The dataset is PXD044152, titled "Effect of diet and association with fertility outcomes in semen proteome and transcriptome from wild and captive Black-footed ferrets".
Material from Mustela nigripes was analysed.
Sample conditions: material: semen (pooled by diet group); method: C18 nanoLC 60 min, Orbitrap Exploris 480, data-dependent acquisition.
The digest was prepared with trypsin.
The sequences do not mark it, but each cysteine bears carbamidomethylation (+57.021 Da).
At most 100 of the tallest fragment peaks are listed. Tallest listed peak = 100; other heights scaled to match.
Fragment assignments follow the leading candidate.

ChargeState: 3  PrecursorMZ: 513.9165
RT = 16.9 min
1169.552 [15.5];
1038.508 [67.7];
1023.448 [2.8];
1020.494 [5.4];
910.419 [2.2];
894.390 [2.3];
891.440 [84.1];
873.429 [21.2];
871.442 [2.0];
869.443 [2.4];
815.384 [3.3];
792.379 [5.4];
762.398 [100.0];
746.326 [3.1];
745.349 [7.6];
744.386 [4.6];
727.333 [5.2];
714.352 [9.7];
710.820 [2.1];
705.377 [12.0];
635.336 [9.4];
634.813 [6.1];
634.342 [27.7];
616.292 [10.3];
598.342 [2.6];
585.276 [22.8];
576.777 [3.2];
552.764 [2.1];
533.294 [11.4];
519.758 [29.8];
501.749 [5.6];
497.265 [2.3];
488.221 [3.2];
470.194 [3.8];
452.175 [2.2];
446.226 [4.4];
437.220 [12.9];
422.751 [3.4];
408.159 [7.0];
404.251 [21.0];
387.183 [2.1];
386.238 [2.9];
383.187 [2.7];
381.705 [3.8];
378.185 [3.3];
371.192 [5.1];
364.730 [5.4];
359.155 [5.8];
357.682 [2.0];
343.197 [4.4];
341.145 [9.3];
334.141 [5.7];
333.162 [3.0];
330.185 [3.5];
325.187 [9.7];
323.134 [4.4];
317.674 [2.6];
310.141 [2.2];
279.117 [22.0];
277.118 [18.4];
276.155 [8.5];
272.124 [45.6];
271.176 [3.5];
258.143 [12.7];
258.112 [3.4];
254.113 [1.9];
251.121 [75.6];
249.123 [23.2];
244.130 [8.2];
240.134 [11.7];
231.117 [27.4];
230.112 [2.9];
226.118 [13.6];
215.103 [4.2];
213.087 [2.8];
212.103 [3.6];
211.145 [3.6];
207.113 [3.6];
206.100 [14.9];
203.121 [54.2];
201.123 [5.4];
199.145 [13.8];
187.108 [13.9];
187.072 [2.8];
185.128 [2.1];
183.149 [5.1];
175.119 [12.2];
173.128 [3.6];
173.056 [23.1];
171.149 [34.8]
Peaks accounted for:
ion	m/z
internal-VV-CO	171.15
b2	173.06
internal-EG	187.07
internal-DV-CO	187.11
internal-VV	199.15
internal-VM-CO	203.12
internal-GAT-H2O	212.10
internal-DV	215.10
internal-GAT	230.11
internal-VM	231.12
a3	244.13
internal-FE-CO	249.12
internal-MF-CO	251.12
b3-H2O	254.11
y2-H2O	258.14
b3	272.12
y2	276.16
internal-FE	277.12
internal-MF	279.12
y5^2+	317.67
internal-VVM	330.19
internal-FEG	334.14
a4	343.20
internal-EGAT	359.16
b4	371.19
internal-VMF	378.19
y7^2+	381.71
y3-H2O	386.24
y3	404.25
internal-MFE	408.16
y8-H2O^2+	437.22
y8^2+	446.23
y9^2+	519.76
y4	533.29
y10^2+	585.28
y5	634.34
y11^2+	634.81
y6	705.38
y7-H2O	744.39
y7	762.40
y8-H2O	873.43
y8	891.44
y9-H2O	1020.49
y9	1038.51
y10	1169.55
Candidate: GDVVMFEGATEKEK (confident, 99%)
Mods: none
Formula: C66H106N16O24S
Share of listed intensity explained: 80%
Bonds covered: 11 of 13
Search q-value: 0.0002